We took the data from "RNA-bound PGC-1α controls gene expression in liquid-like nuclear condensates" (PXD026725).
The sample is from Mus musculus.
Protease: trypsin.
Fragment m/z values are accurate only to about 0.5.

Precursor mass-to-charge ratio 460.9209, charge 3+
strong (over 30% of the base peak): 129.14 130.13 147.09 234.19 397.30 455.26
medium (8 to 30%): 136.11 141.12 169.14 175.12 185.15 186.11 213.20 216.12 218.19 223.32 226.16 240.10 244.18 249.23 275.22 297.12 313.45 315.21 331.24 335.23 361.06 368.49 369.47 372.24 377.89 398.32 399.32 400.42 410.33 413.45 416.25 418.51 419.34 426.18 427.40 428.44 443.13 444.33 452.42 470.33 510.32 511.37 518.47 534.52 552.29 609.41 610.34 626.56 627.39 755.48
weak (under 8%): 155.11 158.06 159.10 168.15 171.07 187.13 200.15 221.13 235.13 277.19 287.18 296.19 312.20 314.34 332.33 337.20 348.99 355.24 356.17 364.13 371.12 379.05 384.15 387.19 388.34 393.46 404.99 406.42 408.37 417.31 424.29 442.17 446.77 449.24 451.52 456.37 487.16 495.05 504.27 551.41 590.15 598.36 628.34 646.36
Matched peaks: 129.14 [y1-H2O] | 136.11 [imm(Y)] | 147.09 [y1] | 168.15 [b2-H2O] | 169.14 [b2-NH3] | 216.12 [y2-H2O] | 234.19 [y2] | 297.12 [b3-NH3] | 384.15 [b4-NH3] | 397.30 [y3] | 398.32 [y3 isotope] | 455.26 [p-H2O+++] | 510.32 [y4] | 534.52 [y9++] | 598.36 [y10++] | 609.41 [y5]
Call: QGQSKDKVIYSK
Confidence: 99%
Calculated mass: 1379.7409 Da
Share of listed intensity explained: 33%
Bond coverage: 7 of 11
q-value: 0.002
Source protein: SNW domain-containing protein 1 (Snw1, Q9CSN1)
Protein positions: 104-115
Organism: Mus musculus
Observed mass: 1379.741 Da